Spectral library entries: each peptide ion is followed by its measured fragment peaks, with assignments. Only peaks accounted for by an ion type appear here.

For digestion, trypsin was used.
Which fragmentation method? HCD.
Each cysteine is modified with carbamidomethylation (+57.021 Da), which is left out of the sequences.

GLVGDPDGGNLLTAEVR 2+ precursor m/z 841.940
(1241.646, 100%) = y12
(621.327, 43%) = y12^2
(1029.567, 30%) = y10
(1413.693, 27%) = y14
(575.314, 20%) = y5
(688.398, 18%) = y6
(272.123, 17%) = int VGD
(1144.591, 14%) = y11
(171.112, 12%) = b2
(143.117, 9%) = a2
(270.180, 9%) = b3
(474.266, 9%) = y4
(1356.672, 9%) = y13
(801.482, 8%) = y7
(274.187, 8%) = y2
(972.546, 7%) = y9
(915.525, 7%) = y8
(175.118, 6%) = y1
(213.086, 5%) = int DP
(442.229, 5%) = b5
(403.229, 5%) = y3
(414.234, 4%) = a5
(1224.625, 4%) = y12-NH3
(612.323, 3%) = y12-H2O^2
(1223.638, 3%) = y12-H2O
(756.885, 3%) = y15^2
(554.256, 3%) = int PDGGNL
(327.202, 3%) = b4
(678.841, 3%) = y13^2
(832.932, 2%) = precursor-H2O^2
(299.207, 2%) = a4
(424.218, 2%) = b5-H2O
(1512.757, 2%) = y15
How sure: 0.99

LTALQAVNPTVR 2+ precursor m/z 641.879
(884.494, 100%) = y8
(756.436, 95%) = y7
(268.165, 54%) = b3-H2O
(685.399, 52%) = y6
(586.330, 36%) = y5
(472.288, 30%) = y4
(1068.615, 29%) = y10
(997.577, 26%) = y9
(286.176, 21%) = b3
(197.128, 21%) = b2-H2O
(867.468, 13%) = y8-NH3
(371.265, 11%) = a4
(215.139, 10%) = b2
(313.187, 10%) = int ALQ
(433.746, 10%) = y8-H2O^2
(187.144, 9%) = a2
(242.150, 9%) = int LQ
(399.260, 8%) = b4
(175.119, 7%) = y1
(214.118, 7%) = int VN
(157.133, 6%) = int AL-CO
(171.113, 5%) = int AV
(510.292, 5%) = b5-NH3
(185.128, 5%) = int AL
(598.355, 4%) = b6
(173.092, 4%) = int TA
(1169.662, 4%) = y11
(384.224, 4%) = int ALQA
(414.235, 4%) = int TALQ
(866.484, 4%) = y8-H2O
(527.319, 3%) = b5
(455.261, 3%) = y4-NH3
(1051.589, 3%) = y10-NH3
(143.118, 3%) = int AV-CO
(580.346, 3%) = b6-H2O
(200.103, 2%) = int QA
(442.751, 2%) = y8^2
(569.304, 2%) = y5-NH3
(509.307, 2%) = b5-H2O
(381.249, 2%) = b4-H2O
(499.293, 2%) = y9^2
(186.124, 2%) = int VN-CO
How sure: 0.99